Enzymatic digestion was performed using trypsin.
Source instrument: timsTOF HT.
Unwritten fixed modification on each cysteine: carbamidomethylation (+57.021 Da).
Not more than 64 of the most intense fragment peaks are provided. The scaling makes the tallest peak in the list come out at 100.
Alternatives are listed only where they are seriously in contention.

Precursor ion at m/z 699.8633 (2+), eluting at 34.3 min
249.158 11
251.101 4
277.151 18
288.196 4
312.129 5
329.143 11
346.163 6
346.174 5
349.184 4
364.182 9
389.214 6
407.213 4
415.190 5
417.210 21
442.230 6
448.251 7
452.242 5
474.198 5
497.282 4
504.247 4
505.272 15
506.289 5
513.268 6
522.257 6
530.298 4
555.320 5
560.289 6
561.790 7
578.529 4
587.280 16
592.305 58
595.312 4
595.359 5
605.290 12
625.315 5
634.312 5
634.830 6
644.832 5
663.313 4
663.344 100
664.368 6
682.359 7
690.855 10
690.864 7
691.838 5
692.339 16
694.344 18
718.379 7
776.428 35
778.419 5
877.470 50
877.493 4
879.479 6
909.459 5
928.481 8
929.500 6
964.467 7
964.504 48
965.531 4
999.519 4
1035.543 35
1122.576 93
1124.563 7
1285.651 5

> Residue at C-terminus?
Arginine, symbol R.

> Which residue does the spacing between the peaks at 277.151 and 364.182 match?
The gap comes to 87.031. The residue that fits is serine (S), residue mass 87.032.

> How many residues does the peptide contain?
Number of residues: 14.

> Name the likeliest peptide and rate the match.
IYSASTLASGVSSR (0.99)

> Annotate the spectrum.
249.16 = a2, 251.10 = int YS, 277.15 = b2, 346.17 = b3-H2O, 349.18 = y3, 364.18 = b3, 417.21 = b4-H2O, 448.25 = y4, 504.25 = b5-H2O, 505.27 = y5, 522.26 = b5, 561.79 = y12++, 592.31 = y6, 605.29 = b6-H2O, 634.31 = y13-H2O++, 663.34 = y7, 690.86 = precursor-H2O++, 718.38 = b7-H2O, 776.43 = y8, 877.47 = y9, 964.50 = y10, 1035.54 = y11, 1122.58 = y12, 1285.65 = y13

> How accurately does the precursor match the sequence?
Calculation gives m/z 699.8648, hence an error of -2.2 ppm.

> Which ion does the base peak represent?
The m/z 663.344 peak is y7, meaning the last 7 residues (ASGVSSR), charge 1+.

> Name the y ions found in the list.
y3, y4, y5, y6, y7, y8, y9, y10, y11, y12 and y13.

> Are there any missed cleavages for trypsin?
None present.